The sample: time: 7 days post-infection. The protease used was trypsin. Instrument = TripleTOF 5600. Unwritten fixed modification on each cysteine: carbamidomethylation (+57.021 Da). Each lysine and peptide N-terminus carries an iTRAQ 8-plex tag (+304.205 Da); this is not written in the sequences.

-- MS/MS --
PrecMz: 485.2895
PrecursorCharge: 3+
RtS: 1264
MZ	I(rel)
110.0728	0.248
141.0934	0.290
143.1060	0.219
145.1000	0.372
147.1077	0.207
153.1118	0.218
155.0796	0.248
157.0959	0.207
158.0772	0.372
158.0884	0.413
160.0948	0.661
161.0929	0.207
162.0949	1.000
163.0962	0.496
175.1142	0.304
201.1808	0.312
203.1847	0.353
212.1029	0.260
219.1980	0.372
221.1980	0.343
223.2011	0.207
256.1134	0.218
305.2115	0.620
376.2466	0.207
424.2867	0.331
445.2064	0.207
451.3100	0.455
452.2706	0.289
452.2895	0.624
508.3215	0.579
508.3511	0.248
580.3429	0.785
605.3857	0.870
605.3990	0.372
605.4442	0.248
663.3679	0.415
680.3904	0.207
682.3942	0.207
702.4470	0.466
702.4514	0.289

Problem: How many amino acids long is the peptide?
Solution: 8 residues in total.

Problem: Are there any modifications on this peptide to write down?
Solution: No.

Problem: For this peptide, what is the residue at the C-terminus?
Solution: K, that is, lysine.

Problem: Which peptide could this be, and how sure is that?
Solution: FQTAPPGK
How sure: 98%

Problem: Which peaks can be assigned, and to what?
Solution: a1 (424.2867), y1 (451.3100), b1 (452.2895), y2 (508.3511), b2 (580.3429), y3 (605.3990), b3-H2O (663.3679), y4 (702.4470)

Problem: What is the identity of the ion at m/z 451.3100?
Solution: What appears at m/z 451.3100 is y1, namely the last residue (K), charge 1+.

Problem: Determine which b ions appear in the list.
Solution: b1 and b2.

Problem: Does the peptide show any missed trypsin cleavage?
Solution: None.

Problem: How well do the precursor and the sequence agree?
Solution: The mass error is -5.7 ppm, as the calculated m/z is 485.2923.